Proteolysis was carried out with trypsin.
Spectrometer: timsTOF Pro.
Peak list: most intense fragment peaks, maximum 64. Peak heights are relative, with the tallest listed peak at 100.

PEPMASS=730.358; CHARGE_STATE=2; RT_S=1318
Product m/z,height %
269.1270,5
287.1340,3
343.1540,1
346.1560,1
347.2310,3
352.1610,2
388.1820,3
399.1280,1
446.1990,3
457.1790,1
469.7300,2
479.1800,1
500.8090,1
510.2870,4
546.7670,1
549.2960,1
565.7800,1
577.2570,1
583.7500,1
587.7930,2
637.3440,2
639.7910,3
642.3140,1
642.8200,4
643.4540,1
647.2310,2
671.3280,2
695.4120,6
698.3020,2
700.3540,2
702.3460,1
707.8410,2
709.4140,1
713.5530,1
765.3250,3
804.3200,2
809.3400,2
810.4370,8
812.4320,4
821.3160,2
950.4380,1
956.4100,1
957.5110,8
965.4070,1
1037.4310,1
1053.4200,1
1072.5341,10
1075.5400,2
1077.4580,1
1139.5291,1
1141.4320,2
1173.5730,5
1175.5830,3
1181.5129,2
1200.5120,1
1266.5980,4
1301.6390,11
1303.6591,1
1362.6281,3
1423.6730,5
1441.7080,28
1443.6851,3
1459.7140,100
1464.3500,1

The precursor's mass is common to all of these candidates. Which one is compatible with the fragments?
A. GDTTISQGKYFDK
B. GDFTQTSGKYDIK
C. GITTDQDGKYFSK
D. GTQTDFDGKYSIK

Choice D (GTQTDFDGKYSIK). Counting the matched b and y ions gives 1 for A, 2 for B, 0 for C and 12 for D.

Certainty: 99%
Peak identities:
precursor	1459.7140
y(11)	1301.6390
y(9)	1072.5341
y(7)	810.4370
y(8)	957.5110
y(6)	695.4120
b(3)-H2O	269.1270
y(10)	1173.5730
y(11)-NH3++	642.8200
y(4)	510.2870
b(4)	388.1820
y(3)	347.2310
b(3)	287.1340
b(8)-H2O	804.3200
y(11)-H2O++	642.3140
b(11)	1200.5120
int. TDFD	479.1800
b(9)	950.4380